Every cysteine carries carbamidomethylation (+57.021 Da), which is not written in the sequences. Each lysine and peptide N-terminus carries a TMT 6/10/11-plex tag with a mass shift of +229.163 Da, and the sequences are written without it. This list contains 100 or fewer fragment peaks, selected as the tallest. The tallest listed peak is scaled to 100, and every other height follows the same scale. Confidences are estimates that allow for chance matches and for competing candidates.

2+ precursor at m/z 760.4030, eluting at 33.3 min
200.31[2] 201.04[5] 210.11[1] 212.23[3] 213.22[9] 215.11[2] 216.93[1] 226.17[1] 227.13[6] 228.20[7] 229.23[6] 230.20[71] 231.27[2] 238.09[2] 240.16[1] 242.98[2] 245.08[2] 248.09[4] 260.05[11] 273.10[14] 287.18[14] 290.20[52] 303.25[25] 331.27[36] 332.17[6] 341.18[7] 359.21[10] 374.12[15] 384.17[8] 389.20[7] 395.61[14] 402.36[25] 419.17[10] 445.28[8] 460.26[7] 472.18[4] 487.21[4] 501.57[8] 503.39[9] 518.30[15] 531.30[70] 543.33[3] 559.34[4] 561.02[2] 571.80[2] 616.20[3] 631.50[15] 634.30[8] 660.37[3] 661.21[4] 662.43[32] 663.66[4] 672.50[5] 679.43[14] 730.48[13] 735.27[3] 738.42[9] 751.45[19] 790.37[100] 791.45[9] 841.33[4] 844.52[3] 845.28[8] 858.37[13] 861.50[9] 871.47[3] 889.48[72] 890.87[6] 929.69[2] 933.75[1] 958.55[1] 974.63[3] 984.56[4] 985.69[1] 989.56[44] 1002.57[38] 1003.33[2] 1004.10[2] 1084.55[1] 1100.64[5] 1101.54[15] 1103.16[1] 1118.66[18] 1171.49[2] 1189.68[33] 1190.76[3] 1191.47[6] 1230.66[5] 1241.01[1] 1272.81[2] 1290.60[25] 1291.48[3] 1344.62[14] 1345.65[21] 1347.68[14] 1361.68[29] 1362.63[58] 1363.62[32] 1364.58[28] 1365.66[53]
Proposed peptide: TAEMQVIVEDR (near certain)
Modifications: only the fixed ones; Chemical formula: C61[13C]4H111N16[15N]O22S; Precursor mass error: -0.0 ppm; Matched intensity: 55%; Backbone bonds with an ion: 10 of 10; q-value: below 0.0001; From protein: Cadherin-related family member 2 (Cdhr2, E9Q7P9); Location: 107-117; Species: Mus musculus; Residues the ladder does not order: none
What each peak is:
y2 290.20
y3 419.17
y4 518.30
y5 631.50
y6 730.48
y7 858.37
y8 989.56
y9 1118.66
y10 1189.68
b1 331.27
b2 402.36
b3 531.30
b4 662.43
b5 790.37
b6 889.48
b7 1002.57
b9 1230.66
b10 1345.65
y2-NH3 273.10
y9-H2O 1100.64
b2-H2O 384.17
b6-H2O 871.47
b7-H2O 984.56
a1 303.25
a3 503.39
a4 634.30
a6 861.50
a7 974.63
y9-NH3 or b8 1101.54
prec-H2O^2 751.45
b5 iso1 791.45
y10 iso1 1190.76

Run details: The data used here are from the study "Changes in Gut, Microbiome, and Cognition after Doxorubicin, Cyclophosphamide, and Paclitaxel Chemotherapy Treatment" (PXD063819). This one is from Mus musculus. Proteolysis: trypsin. Spectrometer: Orbitrap Eclipse. MS2 resolution: low (0.5 m/z tolerance).